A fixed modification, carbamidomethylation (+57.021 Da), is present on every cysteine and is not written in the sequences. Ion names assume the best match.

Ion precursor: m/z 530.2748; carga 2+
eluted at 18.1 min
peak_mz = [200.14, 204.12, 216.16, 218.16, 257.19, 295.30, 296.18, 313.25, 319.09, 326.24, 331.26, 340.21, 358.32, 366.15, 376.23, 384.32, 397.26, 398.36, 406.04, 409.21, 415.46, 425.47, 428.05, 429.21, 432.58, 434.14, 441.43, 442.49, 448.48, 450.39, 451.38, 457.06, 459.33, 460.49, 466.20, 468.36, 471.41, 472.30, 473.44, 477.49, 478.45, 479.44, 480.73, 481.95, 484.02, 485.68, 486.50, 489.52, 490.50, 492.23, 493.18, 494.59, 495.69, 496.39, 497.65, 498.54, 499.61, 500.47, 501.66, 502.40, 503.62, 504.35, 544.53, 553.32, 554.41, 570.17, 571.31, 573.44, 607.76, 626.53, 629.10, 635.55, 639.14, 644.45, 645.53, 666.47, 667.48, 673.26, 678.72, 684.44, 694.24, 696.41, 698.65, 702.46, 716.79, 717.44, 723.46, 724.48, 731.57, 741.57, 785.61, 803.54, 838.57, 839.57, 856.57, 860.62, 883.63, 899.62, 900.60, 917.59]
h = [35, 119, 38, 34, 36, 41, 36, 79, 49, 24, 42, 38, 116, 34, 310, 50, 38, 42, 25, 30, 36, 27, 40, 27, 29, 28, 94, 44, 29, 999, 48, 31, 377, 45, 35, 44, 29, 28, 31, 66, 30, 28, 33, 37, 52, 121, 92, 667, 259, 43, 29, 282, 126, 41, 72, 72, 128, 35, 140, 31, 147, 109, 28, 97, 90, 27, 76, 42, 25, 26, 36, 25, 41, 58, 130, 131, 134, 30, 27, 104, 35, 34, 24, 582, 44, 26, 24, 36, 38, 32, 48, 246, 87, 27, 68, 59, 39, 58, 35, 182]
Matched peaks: 204.12 = y2, 376.23 = y4, 489.52 = y5, 645.53 = y6, 702.46 = y7, 803.54 = y8, 917.59 = y9, 459.33 = y9(2+), 257.19 = b3, 358.32 = b4, 571.31 = b6, 684.44 = b7, 741.57 = b8, 856.57 = b9, 450.39 = y9-H2O(2+), 340.21 = b4-H2O, 397.26 = b5-H2O, 553.32 = b6-H2O, 666.47 = b7-H2O, 667.48 = b7-NH3, 723.46 = b8-H2O, 724.48 = b8-NH3, 838.57 = b9-H2O, 490.50 = y5 iso1
Proposed peptides:
1. AANTGK[+27.9949]IGDGK [fairly high]
Mods: formylation on K6 | Formula: C43H74N14O17 | Calculated monoisotopic mass: 1058.5356 Da | Precursor error: -0.6 ppm | Intensity explained: 56% | Bond coverage: 8 of 10 | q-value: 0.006 | Observed mass: 1058.535 Da | Stretches of unproven order: G10-K11

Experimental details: The enzyme used for digestion was trypsin. MS2 resolution: low (0.5 m/z tolerance).